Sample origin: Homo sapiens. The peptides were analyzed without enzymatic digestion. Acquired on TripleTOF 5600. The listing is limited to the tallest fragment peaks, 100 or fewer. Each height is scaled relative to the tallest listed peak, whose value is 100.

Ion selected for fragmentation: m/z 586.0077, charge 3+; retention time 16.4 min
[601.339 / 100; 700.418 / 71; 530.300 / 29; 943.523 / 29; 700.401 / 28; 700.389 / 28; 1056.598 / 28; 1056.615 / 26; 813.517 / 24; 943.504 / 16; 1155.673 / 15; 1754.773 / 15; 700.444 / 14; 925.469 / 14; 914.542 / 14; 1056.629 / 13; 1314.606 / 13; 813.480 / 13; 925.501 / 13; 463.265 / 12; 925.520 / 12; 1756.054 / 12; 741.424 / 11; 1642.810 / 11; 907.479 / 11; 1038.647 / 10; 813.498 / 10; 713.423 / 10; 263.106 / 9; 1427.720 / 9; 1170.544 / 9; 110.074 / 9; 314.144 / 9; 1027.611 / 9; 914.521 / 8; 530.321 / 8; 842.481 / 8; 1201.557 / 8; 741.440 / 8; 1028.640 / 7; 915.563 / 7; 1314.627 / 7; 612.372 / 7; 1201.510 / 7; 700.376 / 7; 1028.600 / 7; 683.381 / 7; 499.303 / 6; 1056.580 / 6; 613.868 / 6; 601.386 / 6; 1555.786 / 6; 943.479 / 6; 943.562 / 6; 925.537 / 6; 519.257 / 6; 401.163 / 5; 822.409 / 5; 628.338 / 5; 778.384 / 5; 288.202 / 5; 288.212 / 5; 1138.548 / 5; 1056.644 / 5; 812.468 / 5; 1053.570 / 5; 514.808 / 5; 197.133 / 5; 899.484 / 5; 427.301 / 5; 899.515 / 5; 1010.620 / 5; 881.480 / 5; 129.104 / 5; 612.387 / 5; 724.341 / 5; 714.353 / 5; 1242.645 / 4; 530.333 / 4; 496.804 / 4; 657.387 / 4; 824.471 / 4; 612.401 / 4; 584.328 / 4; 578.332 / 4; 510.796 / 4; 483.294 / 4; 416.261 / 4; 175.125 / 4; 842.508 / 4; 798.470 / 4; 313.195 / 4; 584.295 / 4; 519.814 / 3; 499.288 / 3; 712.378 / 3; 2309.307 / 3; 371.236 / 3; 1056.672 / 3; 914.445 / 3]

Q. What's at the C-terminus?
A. R, that is, arginine.

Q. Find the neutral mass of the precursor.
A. M = (m/z − 1.00728) × 3 = 1755.001 Da.

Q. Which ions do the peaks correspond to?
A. 175.125 (y1 +R) | 288.202 (y2 +L) | 416.261 (y3 +Q) | 530.300 (y4 +N) | 601.339 (y5 +A) | 700.418 (y6 +V) | 813.498 (y7 +L) | 914.542 (y8 +T) | 371.236 (b3 +ITR) | 612.387 (b5 +LQ) | 741.424 (b6 +E) | 842.481 (b7 +T) | 943.523 (b8 +T) | 1056.598 (b9 +L) | 1155.673 (b10 +V) | 578.332 (b10++) | 613.868 (b11++ +A) | 584.328 (y5-NH3) | 683.381 (y6-NH3) | 499.288 (y9-H2O++) | 628.338 (y11-NH3++) | 813.480 (y14-NH3++) | 197.133 (b2-H2O) | 824.471 (b7-H2O) | 925.501 (b8-H2O) | 463.265 (b8-H2O++) | 519.814 (b9-H2O++) | 713.423 (a6) | 1028.600 (a9) | 314.144 (internal ANQ) | 499.303 (internal TRLQ)

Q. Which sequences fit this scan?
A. {"ITRLQETTLVANQLR": "very high"}